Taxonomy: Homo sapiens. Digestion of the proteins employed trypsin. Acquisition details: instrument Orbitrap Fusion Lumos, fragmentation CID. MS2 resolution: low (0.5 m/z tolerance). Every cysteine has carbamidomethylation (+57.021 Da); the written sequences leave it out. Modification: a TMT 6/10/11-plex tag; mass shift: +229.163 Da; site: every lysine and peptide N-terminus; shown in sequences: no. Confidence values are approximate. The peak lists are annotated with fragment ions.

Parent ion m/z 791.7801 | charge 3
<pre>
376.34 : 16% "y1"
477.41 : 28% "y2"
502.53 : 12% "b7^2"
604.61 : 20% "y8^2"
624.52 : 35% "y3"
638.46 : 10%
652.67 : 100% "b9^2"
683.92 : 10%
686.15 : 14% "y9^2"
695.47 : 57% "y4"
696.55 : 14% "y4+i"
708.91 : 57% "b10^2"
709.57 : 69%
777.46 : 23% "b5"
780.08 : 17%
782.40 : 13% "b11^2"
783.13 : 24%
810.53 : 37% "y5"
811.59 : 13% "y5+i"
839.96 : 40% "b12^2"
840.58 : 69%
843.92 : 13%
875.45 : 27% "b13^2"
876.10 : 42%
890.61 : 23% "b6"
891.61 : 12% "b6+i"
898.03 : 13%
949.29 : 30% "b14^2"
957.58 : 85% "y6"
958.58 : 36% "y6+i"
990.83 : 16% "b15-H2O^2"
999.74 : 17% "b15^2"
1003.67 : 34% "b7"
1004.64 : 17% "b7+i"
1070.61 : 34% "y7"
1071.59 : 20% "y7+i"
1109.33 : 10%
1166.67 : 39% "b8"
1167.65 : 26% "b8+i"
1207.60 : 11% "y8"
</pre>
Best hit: IFSAEIIYHLFDAFTK
Est. probability: 0.99
Lower-ranked matches: none close
PTMs: only the fixed ones
Formula: C110[13C]8H175N21[15N]2O28
Precursor error: -0.1 ppm
Cleavages seen: 11 of 15
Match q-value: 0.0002
Protein match: Eukaryotic translation initiation factor 5B (EIF5B, O60841)
Position in protein: 1056-1071
Protein's organism: Homo sapiens
Measured neutral mass: 2372.318 Da
Stretches of unproven order: I1-E5